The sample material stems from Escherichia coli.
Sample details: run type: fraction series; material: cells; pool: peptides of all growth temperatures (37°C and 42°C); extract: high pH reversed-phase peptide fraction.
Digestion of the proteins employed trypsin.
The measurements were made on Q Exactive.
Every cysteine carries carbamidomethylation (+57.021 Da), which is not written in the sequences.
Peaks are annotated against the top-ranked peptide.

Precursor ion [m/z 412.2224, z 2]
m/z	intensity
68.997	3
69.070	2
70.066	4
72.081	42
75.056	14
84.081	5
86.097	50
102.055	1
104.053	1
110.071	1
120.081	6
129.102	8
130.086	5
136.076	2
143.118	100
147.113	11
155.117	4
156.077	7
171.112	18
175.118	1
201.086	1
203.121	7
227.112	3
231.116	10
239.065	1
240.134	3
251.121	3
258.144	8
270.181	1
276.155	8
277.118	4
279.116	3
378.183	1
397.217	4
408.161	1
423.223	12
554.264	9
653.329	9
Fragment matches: 143.118 [a(2)], 86.097 [immonium L/I], 72.081 [immonium V], 171.112 [b(2)], 423.223 [y(3)], 147.113 [y(1)], 231.116 [int. VM], 554.264 [y(4)], 653.329 [y(5)], 258.144 [y(2)-H2O], 129.102 [y(1)-H2O], 276.155 [y(2)], 203.121 [int. VM-CO], 120.081 [immonium F], 84.081 [immonium K-NH3], 130.086 [y(1)-NH3], 277.118 [int. FE], 251.121 [int. MF-CO], 279.116 [int. MF], 378.183 [int. VMF], 270.181 [b(3)], 408.161 [int. MFE], 104.053 [immonium M], 102.055 [immonium E]
Interpretation: GIVMFEK
Conf.: 0.99
Monoisotopic mass: 822.4310 Da | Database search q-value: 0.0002 | Measured neutral mass: 822.430 Da